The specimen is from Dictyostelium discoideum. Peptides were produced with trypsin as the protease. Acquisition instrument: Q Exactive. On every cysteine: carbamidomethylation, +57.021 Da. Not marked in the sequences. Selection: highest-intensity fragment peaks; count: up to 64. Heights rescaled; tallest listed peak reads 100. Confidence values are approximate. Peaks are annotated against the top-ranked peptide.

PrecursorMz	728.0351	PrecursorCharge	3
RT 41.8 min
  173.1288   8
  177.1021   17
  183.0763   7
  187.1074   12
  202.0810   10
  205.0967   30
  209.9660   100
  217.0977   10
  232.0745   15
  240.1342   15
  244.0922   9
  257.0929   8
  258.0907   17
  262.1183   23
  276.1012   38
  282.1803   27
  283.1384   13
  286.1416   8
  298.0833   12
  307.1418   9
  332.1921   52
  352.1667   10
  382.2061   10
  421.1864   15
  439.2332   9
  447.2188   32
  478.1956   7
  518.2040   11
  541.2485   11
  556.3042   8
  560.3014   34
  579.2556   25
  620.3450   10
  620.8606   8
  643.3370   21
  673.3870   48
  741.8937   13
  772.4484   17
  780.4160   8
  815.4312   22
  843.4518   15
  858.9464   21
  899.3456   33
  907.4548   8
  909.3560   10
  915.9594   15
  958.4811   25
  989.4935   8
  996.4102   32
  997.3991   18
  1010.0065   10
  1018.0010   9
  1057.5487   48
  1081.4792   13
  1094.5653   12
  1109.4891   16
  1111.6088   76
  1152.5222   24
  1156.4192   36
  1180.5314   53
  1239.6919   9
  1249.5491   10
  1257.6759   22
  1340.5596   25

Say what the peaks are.
- y3 +GQK, 332.1921
- y4 +D, 447.2188
- y5 +I, 560.3014
- y6 +I, 673.3870
- y7 +V, 772.4484
- y10 +PNQ, 1111.6088
- y10^2+, 556.3042
- y11 +K, 1239.6919
- y11^2+, 620.3450
- y13^2+ +NE, 741.8937
- y14^2+ +F, 815.4312
- y15^2+ +S, 858.9464
- y16^2+ +N, 915.9594
- y17^2+ +F, 989.4935
- y18^2+ +G, 1018.0010
- b2 +FG, 205.0967
- b3 +F, 352.1667
- y10-NH3, 1094.5653
- y16-NH3^2+, 907.4548
- a2, 177.1021

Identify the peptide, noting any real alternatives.
FGFNSFNEKPNQVIIDGQK (very strong, 99%)